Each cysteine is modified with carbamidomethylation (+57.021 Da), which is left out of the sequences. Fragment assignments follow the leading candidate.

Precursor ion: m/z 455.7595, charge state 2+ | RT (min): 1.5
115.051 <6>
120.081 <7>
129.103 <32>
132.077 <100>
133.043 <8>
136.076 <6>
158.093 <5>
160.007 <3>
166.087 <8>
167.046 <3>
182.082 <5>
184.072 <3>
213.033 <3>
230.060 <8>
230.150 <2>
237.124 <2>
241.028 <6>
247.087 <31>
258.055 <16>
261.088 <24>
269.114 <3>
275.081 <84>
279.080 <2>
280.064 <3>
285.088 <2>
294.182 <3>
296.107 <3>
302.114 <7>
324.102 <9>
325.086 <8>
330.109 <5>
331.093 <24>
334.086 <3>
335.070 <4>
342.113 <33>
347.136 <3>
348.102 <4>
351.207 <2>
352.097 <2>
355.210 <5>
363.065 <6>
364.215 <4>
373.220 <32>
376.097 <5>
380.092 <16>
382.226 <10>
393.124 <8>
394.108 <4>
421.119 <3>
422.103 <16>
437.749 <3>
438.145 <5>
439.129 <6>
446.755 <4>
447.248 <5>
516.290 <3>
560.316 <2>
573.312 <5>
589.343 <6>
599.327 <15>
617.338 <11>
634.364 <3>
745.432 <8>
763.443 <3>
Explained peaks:
mz,ion
166.087,y1
294.182,y2
516.290,b5
617.338,b6
745.432,b7
373.220,b7++
599.327,b6-H2O
364.215,b7-H2O++
589.343,a6
446.755,precursor-H2O++
447.248,precursor-NH3++
120.081,imm F
Ranked matches:
- GKRSSTKF, very low, 30%

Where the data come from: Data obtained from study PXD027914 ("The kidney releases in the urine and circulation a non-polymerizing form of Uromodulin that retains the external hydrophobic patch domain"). Source organism: Homo sapiens. The sample: method: Orbitrap Fusion Lumos, chymotrypsin digest, EThcD. enzyme=chymotrypsin. Dissociation method: HCD.